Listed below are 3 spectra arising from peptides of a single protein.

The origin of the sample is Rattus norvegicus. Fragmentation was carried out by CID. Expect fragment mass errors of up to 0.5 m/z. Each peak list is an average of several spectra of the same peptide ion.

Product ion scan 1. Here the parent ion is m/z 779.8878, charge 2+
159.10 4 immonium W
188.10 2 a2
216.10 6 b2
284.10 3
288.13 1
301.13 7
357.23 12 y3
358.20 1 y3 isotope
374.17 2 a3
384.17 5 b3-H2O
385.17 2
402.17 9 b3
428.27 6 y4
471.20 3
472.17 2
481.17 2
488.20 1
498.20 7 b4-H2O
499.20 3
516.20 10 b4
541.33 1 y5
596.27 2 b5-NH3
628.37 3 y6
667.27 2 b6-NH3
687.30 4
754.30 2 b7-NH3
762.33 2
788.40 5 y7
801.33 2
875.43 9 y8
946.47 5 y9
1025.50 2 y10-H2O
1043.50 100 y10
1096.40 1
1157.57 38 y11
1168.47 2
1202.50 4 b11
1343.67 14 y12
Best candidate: NTWNPASC(+57.02)SLAPIK
P(correct): 99%

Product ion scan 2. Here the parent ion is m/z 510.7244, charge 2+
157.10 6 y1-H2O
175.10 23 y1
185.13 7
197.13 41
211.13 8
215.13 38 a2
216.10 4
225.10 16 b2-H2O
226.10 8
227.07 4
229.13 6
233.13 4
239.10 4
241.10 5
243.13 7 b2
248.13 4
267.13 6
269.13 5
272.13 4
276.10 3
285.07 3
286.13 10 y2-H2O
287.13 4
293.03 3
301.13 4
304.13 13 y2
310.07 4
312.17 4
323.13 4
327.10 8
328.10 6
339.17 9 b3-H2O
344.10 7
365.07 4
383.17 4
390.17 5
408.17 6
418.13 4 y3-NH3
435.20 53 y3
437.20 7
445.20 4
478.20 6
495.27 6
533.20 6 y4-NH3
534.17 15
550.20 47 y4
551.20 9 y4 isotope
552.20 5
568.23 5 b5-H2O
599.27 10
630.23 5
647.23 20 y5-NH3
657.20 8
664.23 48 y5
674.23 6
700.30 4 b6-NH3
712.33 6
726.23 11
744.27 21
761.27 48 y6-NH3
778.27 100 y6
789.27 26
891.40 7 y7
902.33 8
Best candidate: ELNNDMER
P(correct): 99%

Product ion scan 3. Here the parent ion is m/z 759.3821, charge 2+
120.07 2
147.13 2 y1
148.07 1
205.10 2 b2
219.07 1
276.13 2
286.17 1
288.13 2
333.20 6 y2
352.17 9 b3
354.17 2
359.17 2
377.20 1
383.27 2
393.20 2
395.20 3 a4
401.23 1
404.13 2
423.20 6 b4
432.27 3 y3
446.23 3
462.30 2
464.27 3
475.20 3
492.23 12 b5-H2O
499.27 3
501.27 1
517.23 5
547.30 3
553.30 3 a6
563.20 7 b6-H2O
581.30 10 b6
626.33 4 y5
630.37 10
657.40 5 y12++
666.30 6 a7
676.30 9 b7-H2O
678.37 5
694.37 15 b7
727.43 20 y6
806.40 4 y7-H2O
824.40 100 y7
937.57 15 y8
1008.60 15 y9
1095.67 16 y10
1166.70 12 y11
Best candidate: FGM(+15.99)ASAIPTGHVWK
P(correct): 99%

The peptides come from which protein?
NXPE family member 4 (Nxpe4, Q5XI89).

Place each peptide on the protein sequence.
FGMASAIPTGHVWK (307-320), NTWNPASCSLAPIK (321-334), ELNNDMER (477-484).

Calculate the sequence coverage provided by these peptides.
Of the 542 residues in the protein, the peptides cover 36, or 7%.